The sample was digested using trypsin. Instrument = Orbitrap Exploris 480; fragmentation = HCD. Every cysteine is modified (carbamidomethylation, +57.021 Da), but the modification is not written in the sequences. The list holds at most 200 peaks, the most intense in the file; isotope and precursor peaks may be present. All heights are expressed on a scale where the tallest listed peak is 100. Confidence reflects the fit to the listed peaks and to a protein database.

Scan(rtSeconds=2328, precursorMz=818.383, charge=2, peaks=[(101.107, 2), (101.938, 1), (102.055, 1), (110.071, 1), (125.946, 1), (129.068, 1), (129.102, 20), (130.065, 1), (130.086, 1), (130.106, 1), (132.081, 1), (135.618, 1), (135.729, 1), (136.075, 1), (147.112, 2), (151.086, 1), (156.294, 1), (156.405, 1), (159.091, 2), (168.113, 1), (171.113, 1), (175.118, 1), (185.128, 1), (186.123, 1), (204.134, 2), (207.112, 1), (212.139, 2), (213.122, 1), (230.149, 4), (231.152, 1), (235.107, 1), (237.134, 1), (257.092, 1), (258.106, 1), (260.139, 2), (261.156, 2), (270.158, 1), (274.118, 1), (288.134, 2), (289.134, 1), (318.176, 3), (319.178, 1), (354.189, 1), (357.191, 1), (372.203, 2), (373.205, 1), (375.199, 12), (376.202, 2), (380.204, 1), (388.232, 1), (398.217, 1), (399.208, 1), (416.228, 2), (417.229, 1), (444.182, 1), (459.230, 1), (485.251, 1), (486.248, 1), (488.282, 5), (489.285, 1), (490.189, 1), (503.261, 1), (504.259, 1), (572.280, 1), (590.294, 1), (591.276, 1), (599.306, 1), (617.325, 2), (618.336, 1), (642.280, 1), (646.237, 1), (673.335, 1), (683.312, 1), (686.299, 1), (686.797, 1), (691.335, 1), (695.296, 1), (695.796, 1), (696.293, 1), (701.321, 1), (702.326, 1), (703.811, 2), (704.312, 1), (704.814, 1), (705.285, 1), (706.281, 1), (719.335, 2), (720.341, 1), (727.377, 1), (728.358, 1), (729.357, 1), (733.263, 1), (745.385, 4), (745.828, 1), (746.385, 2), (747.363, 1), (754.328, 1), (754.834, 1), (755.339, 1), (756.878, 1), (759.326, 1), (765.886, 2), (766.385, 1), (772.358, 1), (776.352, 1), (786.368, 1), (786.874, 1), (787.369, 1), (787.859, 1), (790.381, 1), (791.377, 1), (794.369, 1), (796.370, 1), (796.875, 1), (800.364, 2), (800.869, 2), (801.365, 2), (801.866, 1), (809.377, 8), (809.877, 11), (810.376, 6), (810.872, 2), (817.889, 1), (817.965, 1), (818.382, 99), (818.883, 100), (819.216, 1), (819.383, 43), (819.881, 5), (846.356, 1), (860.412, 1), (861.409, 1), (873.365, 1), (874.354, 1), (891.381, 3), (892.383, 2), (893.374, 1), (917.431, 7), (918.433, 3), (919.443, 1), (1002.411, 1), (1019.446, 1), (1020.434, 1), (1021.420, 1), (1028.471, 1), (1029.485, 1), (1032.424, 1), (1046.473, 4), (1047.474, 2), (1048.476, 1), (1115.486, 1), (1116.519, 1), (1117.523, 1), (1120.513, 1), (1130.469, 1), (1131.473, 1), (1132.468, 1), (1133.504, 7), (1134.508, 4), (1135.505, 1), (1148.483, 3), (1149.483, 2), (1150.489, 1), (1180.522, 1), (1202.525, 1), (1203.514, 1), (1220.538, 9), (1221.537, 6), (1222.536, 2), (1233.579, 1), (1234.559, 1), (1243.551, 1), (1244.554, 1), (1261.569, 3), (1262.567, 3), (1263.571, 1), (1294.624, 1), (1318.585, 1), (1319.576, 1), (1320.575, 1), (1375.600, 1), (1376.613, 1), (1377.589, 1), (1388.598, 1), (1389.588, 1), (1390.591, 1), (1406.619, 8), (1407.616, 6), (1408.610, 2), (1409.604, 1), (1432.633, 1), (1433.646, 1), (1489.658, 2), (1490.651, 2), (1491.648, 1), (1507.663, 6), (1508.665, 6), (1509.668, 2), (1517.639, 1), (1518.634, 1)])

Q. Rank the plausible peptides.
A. KTWSSEGDQEIGGGGK
Confidence: 99%
Other contenders: none found

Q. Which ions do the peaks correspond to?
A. 818.883: parent^2+ 13C | 818.382: parent^2+ | 819.383: parent^2+ 13C2 | 129.102: y1-18 | 375.199: y5 | 809.877: parent-17^2+ | 1220.538: y13 | 809.377: parent-18^2+ | 1406.619: y14 | 1133.504: y12 | 917.431: y10 | 1407.616: y14 13C | 1507.663: y15 | 1221.537: y13 13C | 810.376: parent-17^2+ 13C | 1508.665: y15 13C | 819.881: parent^2+ 13C3 | 488.282: y6 | 1134.508: y12 13C | 745.385: y8 | 1046.473: y11 | 230.149: b2 | 918.433: y10 13C | 891.381: b8 | 1261.569: b11 | 318.176: y4 | 1148.483: b10 | 1262.567: b11 13C | 719.335: b6 | 261.156: y3 | 204.134: y2 | 617.325: y7 | 147.112: y1 | 376.202: y5 13C | 1408.610: y14 13C2 | 1047.474: y11 13C | 159.091: immonium W | 1149.483: b10 13C | 1509.668: y15 13C2 | 101.107: a1 | 212.139: b2-18 | 703.811: y14^2+ | 1489.658: b15 | 892.383: b8 13C | 1222.536: y13 13C2 | 416.228: b3 | 1490.651: b15 13C | 746.385: y8 13C | 810.872: parent-17^2+ 13C2 | 288.134: internal TW | 260.139: internal TW-28 | 728.358: y8-17 | 754.328: y15^2+ | 704.312: y14^2+ 13C | 186.123: y2-18 | 860.412: y9 | 130.106: y1-18 13C | 590.294: b5 | 485.251: b4-18 | 489.285: y6 13C | 503.261: b4 | 754.834: y15^2+ 13C | 1135.505: y12 13C2 | 745.828: y15-17^2+ | 1318.585: b12 | 701.321: b6-18 | 1019.446: b9 | 398.217: b3-18 | 720.341: b6 13C | 1432.633: b14 | 1263.571: b11 13C2 | 755.339: y15^2+ 13C2 | 130.086: y1-17 | 861.409: y9 13C | 1243.551: b11-18 | 919.443: y10 13C2 | 1202.525: y13-18 | 1388.598: y14-18 | 1375.600: b13 | 213.122: b2-17 | 572.280: b5-18 | 1115.486: y12-18 | 1433.646: b14 13C | 729.357: y8-17 13C | 1244.554: b11-18 13C | 1028.471: y11-18 | 704.814: y14^2+ 13C2 | 274.118: internal WS | 171.113: internal IG | 702.326: b6-18 13C | 1376.613: b13 13C | 776.352: b7 | 1130.469: b10-18 | 1491.648: b15 13C2 | 727.377: y8-18 | 1131.473: b10-18 13C | 1233.579: a11 | 1048.476: y11 13C2 | 319.178: y4 13C | 873.365: b8-18 | 1150.489: b10 13C2 | 388.232: a3 | 695.796: y14-17^2+ 13C | 1002.411: b9-17 | 231.152: b2 13C | 695.296: y14-17^2+ | 258.106: internal QE | 417.229: b3 13C | 874.354: b8-17 | 102.055: immonium E | 691.335: a6 | 696.293: y14-17^2+ 13C2 | 1132.468: b10-18 13C2 | 759.326: b7-17 | 289.134: internal TW 13C | 1409.604: y14 13C3 | 490.189: internal WSSE

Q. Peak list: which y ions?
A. y1, y2, y3, y4, y5, y6, y7, y8, y9, y10, y11, y12, y13, y14 and y15.

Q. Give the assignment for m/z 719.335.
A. The ion b6 gives the peak at m/z 719.335; it corresponds to the first 6 residues (KTWSSE), charge 1+.